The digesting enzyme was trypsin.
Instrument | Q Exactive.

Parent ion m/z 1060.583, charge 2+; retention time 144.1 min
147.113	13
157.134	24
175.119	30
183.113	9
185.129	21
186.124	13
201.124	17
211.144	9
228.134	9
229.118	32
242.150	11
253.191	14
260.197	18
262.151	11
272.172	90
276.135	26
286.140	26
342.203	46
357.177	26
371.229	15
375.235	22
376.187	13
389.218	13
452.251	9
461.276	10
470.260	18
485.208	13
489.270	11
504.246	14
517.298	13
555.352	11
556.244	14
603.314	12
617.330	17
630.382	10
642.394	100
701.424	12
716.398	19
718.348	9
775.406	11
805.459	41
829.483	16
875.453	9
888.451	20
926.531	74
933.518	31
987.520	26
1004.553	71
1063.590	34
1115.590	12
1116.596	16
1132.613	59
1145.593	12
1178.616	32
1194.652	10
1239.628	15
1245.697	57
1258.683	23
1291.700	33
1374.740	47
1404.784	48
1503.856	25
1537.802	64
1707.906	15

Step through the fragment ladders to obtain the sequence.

Since the precursor at m/z 1060.583 has charge 2+, its neutral mass is 2119.151 Da.

Stepping through the y ions from the C-terminus, beginning from water plus a proton (19.018):
y1 147.113: +128.095 = K
y2 260.197: +113.084 = L/I
y4 517.298: +257.101 = maybe A + W, or C(+57.02) + P, or E + Q; order not shown
y5 630.382: +113.084 = L/I
y6 701.424: +71.042 = A
y8 926.531: +225.107 = maybe P + Q; order not shown
y9 1063.590: +137.059 = H
y10 1178.616: +115.026 = D
y12 1404.784: +226.168 = a mass that would fit L/I + L/I
y13 1503.856: +99.072 = V
Interval from the last y ion to the full peptide (MH+): 616.30 = a gap, left open

b ions: N-terminus first, starting mass one proton (1.007):
b2 229.118: +228.111 = maybe D + L/I, or E + V, or M + P; order not shown
b3 342.203: +113.085 = L/I
b4 489.270: +147.067 = F
b5 617.330: +128.060 = Q
b6 716.398: +99.068 = V
b7 829.483: +113.085 = L/I
b(n) 1194.652: +365.169 = a gap, left open
b(n) 1291.700: +97.048 = P

b 829.483 plus y 1178.616 differs from the neutral mass plus two protons by 113.07 = L/I
b 1291.700 plus y 701.424 differs from the neutral mass plus two protons by 128.04 = Q

Reading, N- to C-terminus: [228.111 Da]LFQVLLDHPQAL[257.101 Da]LK (unresolved stretches are given as masses). Mass does not tell L from I, so L stands for either.

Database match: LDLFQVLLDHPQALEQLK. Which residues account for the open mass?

228.111 = LD (calculated 228.111)
257.101 = EQ (calculated 257.101)
Its calculated mass is 2119.168 Da, and the precursor gives 2119.151.

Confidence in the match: high, 90%
Matched peaks: 147.113 [y1] | 201.124 [a2] | 229.118 [b2] | 260.197 [y2] | 342.203 [b3] | 371.229 [y3-NH3] | 376.187 [internal DLF] | 389.218 [internal LFQ] | 461.276 [a4] | 489.270 [b4] | 504.246 [internal DLFQ] | 517.298 [y4] | 617.330 [b5] | 630.382 [y5] | 701.424 [y6] | 716.398 [b6] | 829.483 [b7] | 926.531 [y8] | 1063.590 [y9] | 1178.616 [y10] | 1194.652 [b10] | 1291.700 [b11] | 1404.784 [y12] | 1503.856 [y13]
Further peaks fit a co-eluting peptide: ALLNGLYELQAQYPGILSR (2+), giving 175.119 [y1] | 185.129 [b2] | 262.151 [y2] | 375.235 [y3] | 642.394 [y6] | 805.459 [y7] | 933.518 [y8] | 1004.553 [y9] | 1132.613 [y10] | 1245.697 [y11] | 1374.740 [y12] | 1537.802 [y13] | 1707.906 [y15]